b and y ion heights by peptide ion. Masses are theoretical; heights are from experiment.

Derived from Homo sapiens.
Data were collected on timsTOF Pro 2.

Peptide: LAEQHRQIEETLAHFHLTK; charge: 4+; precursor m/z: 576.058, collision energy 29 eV
• {1325.685, 0.36} (y11)
• {1196.642, 0.25} (y10)
• {1067.600, 0.47} (y9)
• {966.552, 0.27} (y8)
• {853.468, 0.44} (y7)
• {782.431, 0.29} (y6)
• {735.390, 0.36} (b6)
• {724.878, 0.76} (b12^2)
• {719.888, 0.75} (y12^2)
• {668.336, 0.67} (b11^2)
• {645.372, 0.50} (y5)
• {617.812, 0.61} (b10^2)
• {598.825, 0.72} (y10^2)
• {553.291, 0.57} (b9^2)
• {534.303, 0.69} (y9^2)
• {498.303, 0.85} (y4)
• {488.770, 0.76} (b8^2)
• {442.230, 0.10} (b4)
• {323.190, 1.00} (y5^2)

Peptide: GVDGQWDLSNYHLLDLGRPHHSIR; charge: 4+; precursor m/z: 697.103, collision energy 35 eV
• {1229.130, 0.44} (y20^2)
• {1165.101, 0.40} (y19^2)
• {1072.612, 0.40} (y9)
• {1072.061, 0.55} (y18^2)
• {1014.548, 0.32} (y17^2)
• {958.006, 0.73} (y16^2)
• {942.450, 0.37} (b17^2)
• {914.490, 0.66} (y15^2)
• {913.939, 0.39} (b16^2)
• {775.937, 0.71} (y13^2)
• {758.310, 0.56} (b7)
• {746.406, 0.57} (y6)
• {707.407, 0.50} (y12^2)
• {650.865, 0.60} (y11^2)
• {643.283, 0.40} (b6)
• {594.323, 0.45} (y10^2)
• {536.810, 1.00} (y9^2)
• {512.294, 0.30} (y4)
• {457.204, 0.65} (b5)
• {272.124, 0.30} (b3)

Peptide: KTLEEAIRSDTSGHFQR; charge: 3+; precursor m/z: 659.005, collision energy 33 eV
• {1244.648, 0.06} (b11)
• {1034.465, 0.29} (y9)
• {923.956, 1.00} (y16^2)
• {873.432, 0.88} (y15^2)
• {836.918, 0.75} (b15^2)
• {832.406, 0.74} (y7)
• {816.890, 0.54} (y14^2)
• {785.440, 0.25} (b7)
• {752.369, 0.47} (y13^2)
• {731.358, 0.34} (y6)
• {687.847, 0.84} (y12^2)
• {672.356, 0.27} (b6)
• {652.329, 0.89} (y11^2)
• {644.326, 0.45} (y5)
• {601.319, 0.31} (b5)
• {595.787, 0.32} (y10^2)
• {572.304, 0.57} (b10^2)
• {450.246, 0.25} (y3)
• {230.150, 0.43} (b2)

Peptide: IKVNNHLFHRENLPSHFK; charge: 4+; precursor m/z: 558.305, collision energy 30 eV
• {945.480, 0.05} (y15^2)
• {900.487, 0.35} (b15^2)
• {888.458, 0.44} (y14^2)
• {762.907, 0.44} (y12^2)
• {728.409, 0.33} (y6)
• {706.399, 0.40} (b6)
• {706.365, 0.55} (y11^2)
• {615.325, 1.00} (y5)
• {569.341, 0.43} (b5)
• {564.301, 0.39} (y9^2)
• {518.272, 0.26} (y4)
• {431.240, 0.33} (y3)
• {294.181, 0.70} (y2)

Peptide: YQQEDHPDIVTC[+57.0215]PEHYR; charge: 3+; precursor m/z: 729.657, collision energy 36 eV
• {1326.596, 0.22} (b11)
• {1225.548, 0.14} (b10)
• {1126.480, 0.16} (b9)
• {1012.450, 0.37} (y16^2)
• {962.415, 0.31} (y7)
• {948.421, 0.60} (y15^2)
• {861.367, 0.29} (y6)
• {819.870, 0.41} (y13^2)
• {762.357, 0.51} (y12^2)
• {701.337, 1.00} (y5)
• {693.827, 0.44} (y11^2)
• {664.257, 0.24} (b5)
• {563.744, 0.70} (b9^2)
• {292.129, 0.58} (b2)

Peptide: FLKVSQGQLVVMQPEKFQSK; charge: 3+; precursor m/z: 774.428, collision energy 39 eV
• {1433.782, 0.21} (y12)
• {1330.755, 0.29} (b12)
• {1221.630, 0.27} (y10)
• {1199.715, 0.07} (b11)
• {1122.561, 0.10} (y9)
• {1100.646, 0.43} (b10)
• {1088.085, 0.42} (b19^2)
• {1044.569, 0.68} (b18^2)
• {1031.062, 0.36} (y18^2)
• {1001.578, 0.26} (b9)
• {991.521, 0.38} (y8)
• {967.014, 0.47} (y17^2)
• {917.480, 0.78} (y16^2)
• {888.494, 0.33} (b8)
• {873.964, 0.67} (y15^2)
• {863.462, 0.64} (y7)
• {809.935, 0.44} (y14^2)
• {766.409, 0.59} (y6)
• {729.911, 0.67} (b13^2)
• {717.395, 1.00} (y12^2)
• {703.414, 0.34} (b6)
• {665.881, 0.75} (b12^2)
• {660.853, 0.92} (y11^2)
• {637.367, 0.62} (y5)
• {600.361, 0.56} (b11^2)
• {561.784, 0.32} (y9^2)
• {550.827, 0.65} (b10^2)
• {509.272, 0.40} (y4)
• {501.293, 0.84} (b9^2)
• {488.323, 0.35} (b4)
• {444.751, 0.71} (b8^2)
• {389.255, 0.96} (b3)

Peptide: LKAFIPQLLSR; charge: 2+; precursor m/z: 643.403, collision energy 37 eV
• {1044.620, 0.54} (y9)
• {973.583, 0.87} (y8)
• {826.515, 0.86} (y7)
• {713.430, 1.00} (y6)
• {616.378, 0.35} (y5)
• {488.319, 0.68} (y4)
• {460.292, 0.74} (b4)

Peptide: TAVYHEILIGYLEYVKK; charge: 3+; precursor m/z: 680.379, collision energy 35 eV
• {1225.719, 0.24} (y10)
• {1112.635, 0.24} (y9)
• {1097.599, 0.46} (b10)
• {1040.578, 0.50} (b9)
• {999.551, 0.37} (y8)
• {927.493, 0.30} (b8)
• {884.488, 0.52} (y14^2)
• {814.409, 0.31} (b7)
• {779.466, 1.00} (y6)
• {701.325, 0.47} (b6)
• {687.377, 0.46} (b12^2)
• {666.382, 0.76} (y5)
• {537.340, 0.52} (y4)
• {520.792, 0.69} (b9^2)

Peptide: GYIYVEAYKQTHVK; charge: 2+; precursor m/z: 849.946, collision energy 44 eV
• {1453.711, 0.38} (b12)
• {1365.716, 0.33} (y11)
• {1316.652, 0.65} (b11)
• {1202.653, 0.42} (y10)
• {1103.584, 0.46} (y9)
• {974.542, 0.23} (y8)
• {903.505, 0.54} (y7)
• {796.388, 0.59} (b7)
• {740.441, 0.73} (y6)
• {725.350, 0.31} (b6)
• {612.346, 0.41} (y5)
• {596.308, 0.32} (b5)
• {497.239, 0.68} (b4)
• {484.288, 1.00} (y4)
• {334.176, 0.85} (b3)
• {246.181, 0.61} (y2)

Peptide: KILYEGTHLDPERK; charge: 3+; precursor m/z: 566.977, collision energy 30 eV
• {1344.654, 0.22} (y11)
• {1181.591, 0.32} (y10)
• {942.504, 0.45} (b8)
• {805.445, 0.26} (b7)
• {785.915, 0.91} (y13^2)
• {757.420, 0.35} (y6)
• {729.373, 1.00} (y12^2)
• {698.859, 0.40} (b12^2)
• {672.831, 0.45} (y11^2)
• {644.336, 0.39} (y5)
• {585.811, 0.50} (b10^2)
• {529.309, 0.25} (y4)
• {518.334, 0.13} (b4)

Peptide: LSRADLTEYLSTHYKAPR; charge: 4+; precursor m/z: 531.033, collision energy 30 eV
• {1072.590, 0.31} (y9)
• {1049.526, 0.26} (b9)
• {959.506, 0.27} (y8)
• {925.476, 0.53} (b16^2)
• {886.463, 0.36} (b8)
• {872.474, 0.46} (y7)
• {771.426, 0.37} (y6)
• {757.420, 0.32} (b7)
• {733.375, 0.60} (y12^2)
• {682.852, 0.47} (y11^2)
• {656.373, 0.40} (b6)
• {634.367, 0.78} (y5)
• {618.330, 0.33} (y10^2)
• {543.289, 0.90} (b5)
• {536.799, 0.47} (y9^2)
• {525.267, 0.38} (b9^2)
• {480.257, 1.00} (y8^2)
• {471.304, 0.34} (y4)
• {436.741, 0.49} (y7^2)
• {428.262, 0.26} (b4)
• {386.217, 0.48} (y6^2)
• {357.224, 0.41} (b3)
• {343.209, 0.40} (y3)
• {317.687, 0.46} (y5^2)
• {272.172, 0.27} (y2)

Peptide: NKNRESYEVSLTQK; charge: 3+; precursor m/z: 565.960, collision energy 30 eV
• {1120.538, 0.92} (b9)
• {1021.470, 0.62} (b8)
• {804.446, 0.45} (y7)
• {791.415, 0.56} (y13^2)
• {729.364, 0.70} (b6)
• {727.368, 0.76} (y12^2)
• {711.355, 0.51} (b12^2)
• {675.404, 0.84} (y6)
• {660.831, 0.65} (b11^2)
• {604.289, 1.00} (b10^2)
• {576.335, 0.83} (y5)
• {511.239, 0.71} (b8^2)
• {489.303, 0.64} (y4)
• {376.219, 0.52} (y3)
• {275.171, 0.96} (y2)